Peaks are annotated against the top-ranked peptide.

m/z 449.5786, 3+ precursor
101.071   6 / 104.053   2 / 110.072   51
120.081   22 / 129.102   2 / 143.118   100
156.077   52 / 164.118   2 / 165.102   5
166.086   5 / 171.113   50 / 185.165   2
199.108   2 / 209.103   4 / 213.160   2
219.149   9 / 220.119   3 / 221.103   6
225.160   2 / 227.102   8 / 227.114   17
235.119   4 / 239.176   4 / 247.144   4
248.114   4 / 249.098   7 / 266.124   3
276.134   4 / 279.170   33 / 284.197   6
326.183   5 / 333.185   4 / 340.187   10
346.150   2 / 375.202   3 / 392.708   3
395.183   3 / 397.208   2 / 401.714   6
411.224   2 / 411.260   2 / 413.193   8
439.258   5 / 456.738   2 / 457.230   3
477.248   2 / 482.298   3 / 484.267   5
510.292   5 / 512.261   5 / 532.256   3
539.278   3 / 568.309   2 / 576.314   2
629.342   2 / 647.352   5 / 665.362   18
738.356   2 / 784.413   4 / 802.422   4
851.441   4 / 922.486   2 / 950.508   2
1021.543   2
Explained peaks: imm Q (101.071), imm H (110.072), imm F (120.081), a2 (143.118), y1 (156.077), b2 (171.113), internal-IV-CO (185.165), internal-PE-CO (199.108), y2-H2O (209.103), internal-IV (213.160), internal-VF-CO (219.149), internal-PE (227.102), y2 (227.114), internal-HP (235.119), internal-VF (247.144), internal-QH (266.124), internal-FQ (276.134), internal-IVA (284.197), y3 (326.183), y6++ (333.185), internal-PEI (340.187), internal-VFQ (375.202), y7-H2O++ (392.708), y7++ (401.714), internal-FQH (413.193), internal-PEIV (439.258), y8-H2O++ (456.738), y8-NH3++ (457.230), internal-HPEI (477.248), internal-PEIVA (510.292), internal-VFQH (512.261), y9++ (539.278), y5 (568.309), y6-H2O (647.352), y6 (665.362), y7-H2O (784.413), y7 (802.422), b9 (1021.543)
Ranking:
- GIVFQHPEIVAH 0.99
PTMs: none | Chemical formula: C63H95N17O16 | Mass error: -0.2 ppm | Explained intensity: 80% | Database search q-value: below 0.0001 | Protein match: Laminin subunit alpha-2 (LAMA2, P24043) | Location: 1209-1220 | Taxon: Homo sapiens | Neutral mass: 1345.714 Da | Termini: one end was not made by the enzyme

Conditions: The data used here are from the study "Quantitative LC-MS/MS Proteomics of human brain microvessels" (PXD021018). Organism: Homo sapiens. Sample details: material: brain microvessels; extract: tryptic peptides (FASP). The sample was digested using trypsin. Spectra from Q Exactive HF, fragmentation method HCD.